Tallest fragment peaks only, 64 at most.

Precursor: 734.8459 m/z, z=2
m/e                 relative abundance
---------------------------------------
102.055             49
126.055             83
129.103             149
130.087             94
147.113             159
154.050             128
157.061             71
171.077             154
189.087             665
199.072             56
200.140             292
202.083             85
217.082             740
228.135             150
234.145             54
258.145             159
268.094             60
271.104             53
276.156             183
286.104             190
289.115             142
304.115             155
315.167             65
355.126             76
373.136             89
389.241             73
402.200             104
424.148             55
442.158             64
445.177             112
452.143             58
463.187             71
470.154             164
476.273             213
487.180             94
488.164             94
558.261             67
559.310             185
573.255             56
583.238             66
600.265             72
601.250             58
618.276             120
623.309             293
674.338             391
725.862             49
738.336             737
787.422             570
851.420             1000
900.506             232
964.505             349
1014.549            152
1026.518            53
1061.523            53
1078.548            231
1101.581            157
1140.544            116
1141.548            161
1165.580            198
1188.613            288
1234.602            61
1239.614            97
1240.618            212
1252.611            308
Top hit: SESSNLLDM[Oxidation]SIEK, 99%
PTMs: oxidation on M9
Formula: C59H101N15O26S
Calculated monoisotopic mass: 1467.6763 Da
Matched intensity: 83%
Bonds covered: 11 of 12
Precursor neutral mass: 1467.677 Da
Order not fixed by the main ion series: S1-E2
Peak assignments: E immonium at 102.055, y1-H2O at 129.103, y1-NH3 at 130.087, y1 at 147.113, a2 at 189.087, b2-H2O at 199.072, int NL-CO at 200.140, int SN at 202.083, b2 at 217.082, int NL at 228.135, y2-H2O at 258.145, int SSN-H2O at 271.104, y2 at 276.156, b3-H2O at 286.104, int SSN at 289.115, b3 at 304.115, int SNL at 315.167, b4-H2O at 373.136, y3 at 389.241, int SSNL at 402.200, int LDM[Oxidation]S at 463.187, y4 at 476.273, b5-H2O at 487.180, b5-NH3 at 488.164, y5-CH4SO at 559.310, b6-H2O at 600.265, b6-NH3 at 601.250, b6 at 618.276, y5 at 623.309, y6-CH4SO at 674.338, y6 at 738.336, y7-CH4SO at 787.422, y7 at 851.420, y8-CH4SO at 900.506, y8 at 964.505, y9-CH4SO at 1014.549, y9-NH3 at 1061.523, y9 at 1078.548, y10-CH4SO at 1101.581, y10 at 1165.580, y11-CH4SO at 1188.613, y11-H2O at 1234.602, y11 at 1252.611

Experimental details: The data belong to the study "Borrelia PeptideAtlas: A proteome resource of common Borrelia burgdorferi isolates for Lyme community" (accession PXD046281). Sample organism: Borreliella burgdorferi. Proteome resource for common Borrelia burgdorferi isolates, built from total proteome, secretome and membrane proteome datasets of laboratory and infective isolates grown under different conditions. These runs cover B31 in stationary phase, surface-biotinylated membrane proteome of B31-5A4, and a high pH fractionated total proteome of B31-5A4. Sample conditions: run type: fraction series; strain: B31-5A4; extract: total proteome, high pH reversed-phase fractionation; fraction: fraction 9.